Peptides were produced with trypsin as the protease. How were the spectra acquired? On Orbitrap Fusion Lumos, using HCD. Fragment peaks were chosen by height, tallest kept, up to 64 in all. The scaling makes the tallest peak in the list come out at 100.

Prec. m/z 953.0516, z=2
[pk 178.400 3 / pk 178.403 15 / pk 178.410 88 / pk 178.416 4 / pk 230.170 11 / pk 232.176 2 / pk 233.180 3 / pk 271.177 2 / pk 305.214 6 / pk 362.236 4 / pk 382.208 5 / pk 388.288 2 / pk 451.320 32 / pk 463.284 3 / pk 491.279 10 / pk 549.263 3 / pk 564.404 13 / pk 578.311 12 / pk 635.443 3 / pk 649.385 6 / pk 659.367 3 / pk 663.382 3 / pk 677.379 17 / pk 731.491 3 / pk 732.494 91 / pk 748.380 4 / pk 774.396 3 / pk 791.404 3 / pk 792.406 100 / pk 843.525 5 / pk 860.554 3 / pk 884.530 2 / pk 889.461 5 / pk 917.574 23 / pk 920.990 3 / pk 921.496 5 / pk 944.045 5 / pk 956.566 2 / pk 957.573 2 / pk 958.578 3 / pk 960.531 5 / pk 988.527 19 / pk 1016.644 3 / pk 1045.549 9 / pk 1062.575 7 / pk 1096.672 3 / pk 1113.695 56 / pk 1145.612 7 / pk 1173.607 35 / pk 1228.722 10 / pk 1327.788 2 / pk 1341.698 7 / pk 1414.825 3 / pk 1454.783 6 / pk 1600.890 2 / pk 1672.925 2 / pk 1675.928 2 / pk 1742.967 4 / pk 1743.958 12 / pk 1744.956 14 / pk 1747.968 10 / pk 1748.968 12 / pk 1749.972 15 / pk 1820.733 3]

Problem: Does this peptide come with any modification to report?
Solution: Yes, it is modified: a TMTpro tag on the N-terminus and a TMTpro tag on K13.

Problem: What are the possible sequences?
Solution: [TMTpro]-GESVDPVGQPALK[TMTpro]
P(correct): 99%
Lower-ranked matches: none in contention

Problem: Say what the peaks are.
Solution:
| m/z | ion |
|---|---|
| 451.320 | y1 |
| 564.404 | y2 |
| 635.443 | y3 |
| 732.494 | y4 |
| 860.554 | y5 |
| 917.574 | y6 |
| 1016.644 | y7 |
| 1113.695 | y8 |
| 1228.722 | y9 |
| 1327.788 | y10 |
| 1414.825 | y11 |
| 362.236 | b1 |
| 491.279 | b2 |
| 578.311 | b3 |
| 677.379 | b4 |
| 792.406 | b5 |
| 889.461 | b6 |
| 988.527 | b7 |
| 1045.549 | b8 |
| 1173.607 | b9 |
| 1341.698 | b11 |
| 1454.783 | b12 |
| 843.525 | y5-NH3 |
| 1096.672 | y8-NH3 |
| 659.367 | b4-H2O |
| 774.396 | b5-H2O |
| 463.284 | a2 |
| 649.385 | a4 |
| 960.531 | a7 |
| 1145.612 | a9 |
| 944.045 | prec-H2O++ |
| 382.208 | internal-PVGQ |
| 305.214 | tag ion |

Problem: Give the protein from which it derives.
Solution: Activator of 90 kDa heat shock protein ATPase homolog 1 (AHSA1, O95433), residues 170 to 182.

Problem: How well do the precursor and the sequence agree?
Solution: Expected m/z 953.0505; deviation +1.2 ppm.

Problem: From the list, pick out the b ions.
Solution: b1, b2, b3, b4, b5, b6, b7, b8, b9, b11 and b12.